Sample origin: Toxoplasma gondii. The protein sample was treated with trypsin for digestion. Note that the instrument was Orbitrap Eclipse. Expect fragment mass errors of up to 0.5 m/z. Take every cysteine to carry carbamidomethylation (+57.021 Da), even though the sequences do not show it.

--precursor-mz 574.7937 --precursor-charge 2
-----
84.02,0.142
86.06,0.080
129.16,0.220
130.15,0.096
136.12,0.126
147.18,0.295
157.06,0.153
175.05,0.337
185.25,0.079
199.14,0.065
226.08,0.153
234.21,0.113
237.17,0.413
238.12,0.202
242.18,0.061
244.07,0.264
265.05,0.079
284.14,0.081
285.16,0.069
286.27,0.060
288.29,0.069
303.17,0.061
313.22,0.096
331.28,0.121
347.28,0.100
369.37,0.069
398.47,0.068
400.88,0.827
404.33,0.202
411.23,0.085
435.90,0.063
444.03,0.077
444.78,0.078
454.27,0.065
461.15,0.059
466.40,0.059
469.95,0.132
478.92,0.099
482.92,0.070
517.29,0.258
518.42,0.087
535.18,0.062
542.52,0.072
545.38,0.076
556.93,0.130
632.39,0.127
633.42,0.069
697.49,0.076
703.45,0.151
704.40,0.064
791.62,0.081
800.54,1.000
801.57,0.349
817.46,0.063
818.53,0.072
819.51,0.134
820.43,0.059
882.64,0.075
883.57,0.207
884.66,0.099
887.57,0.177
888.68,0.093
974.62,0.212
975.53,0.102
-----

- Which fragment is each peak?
  * 347.28 = y3+ +LSK
* 404.33 = y4+ +G
* 632.39 = y6+ +DI
* 703.45 = y7+ +A
* 800.54 = y8+ +P
* 400.88 = y8++
* 887.57 = y9+ +S
* 974.62 = y10+ +S
* 175.05 = b2+ +SS
* 517.29 = b6+
* 129.16 = y1-H2O+
* 157.06 = b2-H2O+
* 244.07 = b3-H2O+
* 331.28 = b4-H2O+
* 147.18 = y1+ or a2+
* 234.21 = y2+ or a3+
* 86.06 = Imm-L/I
* 518.42 = b6+ iso1
* 633.42 = y6+ iso1
* 704.40 = y7+ iso1
* 801.57 = y8+ iso1
* 888.68 = y9+ iso1
* 975.53 = y10+ iso1

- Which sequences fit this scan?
  SSSSPADIGLSK
Match confidence: 99%

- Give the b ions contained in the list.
  b2 and b6.

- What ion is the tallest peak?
  The ion observed at m/z 800.54 is y8+. It represents the last 8 residues (PADIGLSK), charge 1+.